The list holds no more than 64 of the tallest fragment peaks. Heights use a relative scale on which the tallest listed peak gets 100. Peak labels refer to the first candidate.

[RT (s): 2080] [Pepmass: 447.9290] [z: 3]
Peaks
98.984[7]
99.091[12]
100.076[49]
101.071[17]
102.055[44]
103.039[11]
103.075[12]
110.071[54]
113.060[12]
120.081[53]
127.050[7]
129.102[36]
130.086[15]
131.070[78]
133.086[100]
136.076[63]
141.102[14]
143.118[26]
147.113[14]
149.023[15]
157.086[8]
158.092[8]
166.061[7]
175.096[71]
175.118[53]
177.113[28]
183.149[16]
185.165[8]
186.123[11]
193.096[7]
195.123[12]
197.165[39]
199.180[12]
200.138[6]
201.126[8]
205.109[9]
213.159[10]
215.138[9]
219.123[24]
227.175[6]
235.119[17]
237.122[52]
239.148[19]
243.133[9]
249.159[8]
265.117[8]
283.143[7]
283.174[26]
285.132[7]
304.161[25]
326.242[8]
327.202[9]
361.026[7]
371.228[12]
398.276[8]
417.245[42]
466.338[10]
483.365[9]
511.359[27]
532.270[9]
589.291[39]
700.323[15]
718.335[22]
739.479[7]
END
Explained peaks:
* 175.118 = y1+ +R
* 304.161 = y2+ +E
* 417.245 = y3+ +L
* 532.270 = y4+ +D
* 589.291 = y5+ +G
* 718.335 = y6+ +E
* 186.123 = b1+ +(+57.02)-K
* 398.276 = b3+ +LV
* 511.359 = b4+ +I
* 158.092 = y1-NH3+
* 700.323 = y6-H2O+
* 141.102 = b2-H2O++
* 483.365 = a4+
* 102.055 = Imm-E
Possible sequences: {"(+57.02)-KLVIIEGDLER": "fair"}
Precursor neutral mass: 1340.765 Da

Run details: Proteolytic enzyme: trypsin. Peptides were fragmented with HCD.